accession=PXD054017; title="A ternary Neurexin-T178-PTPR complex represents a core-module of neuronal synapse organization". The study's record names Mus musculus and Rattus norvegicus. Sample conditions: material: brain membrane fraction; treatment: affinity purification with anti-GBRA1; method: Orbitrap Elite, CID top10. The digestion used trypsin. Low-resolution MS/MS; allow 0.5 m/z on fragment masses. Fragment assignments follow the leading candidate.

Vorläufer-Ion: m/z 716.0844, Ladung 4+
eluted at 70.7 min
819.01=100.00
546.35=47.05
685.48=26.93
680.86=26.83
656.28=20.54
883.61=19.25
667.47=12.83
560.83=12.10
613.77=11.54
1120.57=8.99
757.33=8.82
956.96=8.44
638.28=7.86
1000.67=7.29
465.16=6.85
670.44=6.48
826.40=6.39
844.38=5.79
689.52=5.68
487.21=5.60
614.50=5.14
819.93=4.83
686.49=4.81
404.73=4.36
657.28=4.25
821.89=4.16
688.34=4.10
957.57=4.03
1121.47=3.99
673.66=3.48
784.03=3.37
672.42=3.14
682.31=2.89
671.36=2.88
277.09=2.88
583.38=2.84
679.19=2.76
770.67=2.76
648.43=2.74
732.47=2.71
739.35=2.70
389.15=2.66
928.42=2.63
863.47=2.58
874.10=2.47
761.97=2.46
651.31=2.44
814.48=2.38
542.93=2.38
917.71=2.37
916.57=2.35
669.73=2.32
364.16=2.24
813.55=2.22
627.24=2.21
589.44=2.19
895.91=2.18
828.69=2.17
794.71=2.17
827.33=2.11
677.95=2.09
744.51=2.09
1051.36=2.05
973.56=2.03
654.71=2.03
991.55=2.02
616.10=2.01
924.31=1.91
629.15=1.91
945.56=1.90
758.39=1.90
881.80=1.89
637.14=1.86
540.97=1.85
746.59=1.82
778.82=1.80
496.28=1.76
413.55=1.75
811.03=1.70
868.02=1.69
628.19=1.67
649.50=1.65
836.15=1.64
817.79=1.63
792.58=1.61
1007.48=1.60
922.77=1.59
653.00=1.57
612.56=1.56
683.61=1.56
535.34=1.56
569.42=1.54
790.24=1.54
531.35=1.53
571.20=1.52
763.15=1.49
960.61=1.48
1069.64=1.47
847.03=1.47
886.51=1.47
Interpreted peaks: 819.01 is y_22-H2O(3+) | 656.28 is b_6 | 667.47 is y_17-H2O(3+) | 560.83 is b_10(2+) | 1120.57 is b_10 | 757.33 is b_7 | 826.40 is b_8-H2O | 844.38 is b_8 | 657.28 is b_6+i | 1121.47 is b_10+i | 739.35 is b_7-H2O | 389.15 is b_3 | 827.33 is b_8-H2O+i | 991.55 is b_9 | 758.39 is b_7+i
Peptide: IC(cam)DPGLTSFEPEALGNLVEGMDFH(cam)R
How sure: 25%
Also possible: IC(cam)DPGLTSFEPEALGNLVEGMD(cam)FHR [15%]; IC(cam)DPGLTSFEPEALGNLVEGM(cam)DFHR [15%]; IC(cam)DPGLTSFEPEALGNLVE(cam)GMDFHR [10%]
Localization is not certain.
Measured neutral mass: 2860.308 Da